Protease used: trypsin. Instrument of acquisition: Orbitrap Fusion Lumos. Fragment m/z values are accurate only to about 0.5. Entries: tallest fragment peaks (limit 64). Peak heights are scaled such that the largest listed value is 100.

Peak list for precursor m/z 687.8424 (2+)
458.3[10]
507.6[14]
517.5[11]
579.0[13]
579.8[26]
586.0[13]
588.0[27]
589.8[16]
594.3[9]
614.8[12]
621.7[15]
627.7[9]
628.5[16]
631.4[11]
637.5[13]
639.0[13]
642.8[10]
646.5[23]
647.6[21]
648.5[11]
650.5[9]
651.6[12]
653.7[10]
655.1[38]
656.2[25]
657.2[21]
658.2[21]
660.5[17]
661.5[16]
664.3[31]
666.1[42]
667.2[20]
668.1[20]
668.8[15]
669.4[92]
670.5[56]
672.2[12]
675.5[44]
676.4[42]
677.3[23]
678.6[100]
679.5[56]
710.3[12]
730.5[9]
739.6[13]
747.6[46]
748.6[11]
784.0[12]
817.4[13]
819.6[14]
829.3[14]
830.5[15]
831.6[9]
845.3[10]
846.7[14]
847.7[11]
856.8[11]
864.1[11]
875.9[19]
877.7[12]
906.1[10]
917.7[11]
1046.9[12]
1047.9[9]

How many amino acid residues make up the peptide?
12 amino acid residues.

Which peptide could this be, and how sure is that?
AEQEAVTEELQK (confidence 98%)

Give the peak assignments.
458.3,b4
517.5,y4
628.5,b6
646.5,y5
678.6,prec-H2O++
747.6,y6
748.6,y6 isotope
846.7,y7
917.7,y8

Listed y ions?
y4, y5, y6, y7 and y8.

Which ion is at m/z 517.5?
The peak at m/z 517.5 is y4: the last 4 residues (ELQK), charge 1+.